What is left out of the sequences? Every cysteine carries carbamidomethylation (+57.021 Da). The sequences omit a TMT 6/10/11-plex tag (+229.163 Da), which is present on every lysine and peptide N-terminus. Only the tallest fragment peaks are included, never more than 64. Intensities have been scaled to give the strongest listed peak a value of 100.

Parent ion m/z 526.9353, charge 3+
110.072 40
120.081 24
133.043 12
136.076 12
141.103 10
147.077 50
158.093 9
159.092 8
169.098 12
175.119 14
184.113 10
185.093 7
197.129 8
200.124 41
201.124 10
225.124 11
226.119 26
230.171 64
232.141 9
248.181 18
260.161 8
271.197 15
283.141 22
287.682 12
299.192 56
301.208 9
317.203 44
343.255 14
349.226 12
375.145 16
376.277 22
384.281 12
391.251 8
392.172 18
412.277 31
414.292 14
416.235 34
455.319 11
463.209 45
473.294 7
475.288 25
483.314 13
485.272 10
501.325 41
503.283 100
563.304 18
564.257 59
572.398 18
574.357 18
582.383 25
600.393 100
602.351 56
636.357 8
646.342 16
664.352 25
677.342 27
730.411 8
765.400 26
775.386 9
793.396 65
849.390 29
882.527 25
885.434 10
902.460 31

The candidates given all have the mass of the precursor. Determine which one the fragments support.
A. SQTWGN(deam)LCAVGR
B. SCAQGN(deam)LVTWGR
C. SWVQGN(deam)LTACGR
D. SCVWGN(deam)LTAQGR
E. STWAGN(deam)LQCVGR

Select C (SWVQGN(deam)LTACGR).

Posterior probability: 99%
Interpreted peaks:
imm. C(cam)	133.04
y1-NH3	158.09
imm. W	159.09
y1	175.12
tag ion	230.17
y2	232.14
b1	317.20
y3-NH3	375.15
y3	392.17
y4	463.21
a2	475.29
b2-H2O	485.27
b2	503.28
y5	564.26
a3	574.36
b3	602.35
y6	677.34
b4	730.41
y8	849.39
b6-NH3	885.43
b6	902.46